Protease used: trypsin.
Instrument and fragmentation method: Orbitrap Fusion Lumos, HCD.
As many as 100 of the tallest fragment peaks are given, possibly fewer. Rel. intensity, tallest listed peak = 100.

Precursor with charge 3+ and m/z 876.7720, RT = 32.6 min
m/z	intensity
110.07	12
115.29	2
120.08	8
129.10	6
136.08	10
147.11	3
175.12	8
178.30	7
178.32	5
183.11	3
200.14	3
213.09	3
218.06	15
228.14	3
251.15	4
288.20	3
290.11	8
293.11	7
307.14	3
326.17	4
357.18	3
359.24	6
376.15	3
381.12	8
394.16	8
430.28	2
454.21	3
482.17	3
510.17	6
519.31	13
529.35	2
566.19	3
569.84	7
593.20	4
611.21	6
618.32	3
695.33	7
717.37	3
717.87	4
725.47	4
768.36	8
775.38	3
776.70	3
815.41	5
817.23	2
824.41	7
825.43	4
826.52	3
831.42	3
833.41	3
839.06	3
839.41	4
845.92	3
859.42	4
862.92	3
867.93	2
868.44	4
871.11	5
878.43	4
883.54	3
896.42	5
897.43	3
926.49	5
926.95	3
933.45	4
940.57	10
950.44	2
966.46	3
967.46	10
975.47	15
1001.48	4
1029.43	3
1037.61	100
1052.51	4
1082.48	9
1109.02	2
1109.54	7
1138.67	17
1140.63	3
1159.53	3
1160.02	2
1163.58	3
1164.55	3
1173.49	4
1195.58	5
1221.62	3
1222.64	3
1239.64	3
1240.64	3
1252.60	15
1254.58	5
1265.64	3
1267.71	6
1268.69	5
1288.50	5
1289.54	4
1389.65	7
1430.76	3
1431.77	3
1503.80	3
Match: LGLQNTHFQTVHGLDAQGQYSSAR 0.90
Modifications: none
Matched intensity: 25%
Bonds covered: 11 of 23
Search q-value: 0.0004
Residues the ladder does not order: L1-Q4, N5-T6, H7-F8, Q9-V11, G18-A23
Marked peaks: 110.07 (immonium H), 120.08 (immonium F), 136.08 (immonium Y), 175.12 (y1), 357.18 (int. GLDA), 695.33 (y13^2), 717.37 (b13^2), 717.87 (b13^2 M+1), 768.36 (y7), 831.42 (b15^2), 859.42 (y16^2), 871.11 (p-NH3^3), 896.42 (y8), 950.44 (y9-NH3), 967.46 (y9), 1001.48 (y18^2), 1082.48 (y10), 1109.02 (y20^2), 1164.55 (y21-NH3^2), 1195.58 (y11), 1221.62 (b11-H2O), 1222.64 (b11-NH3), 1239.64 (b11), 1240.64 (b11 M+1), 1252.60 (y12), 1389.65 (y13)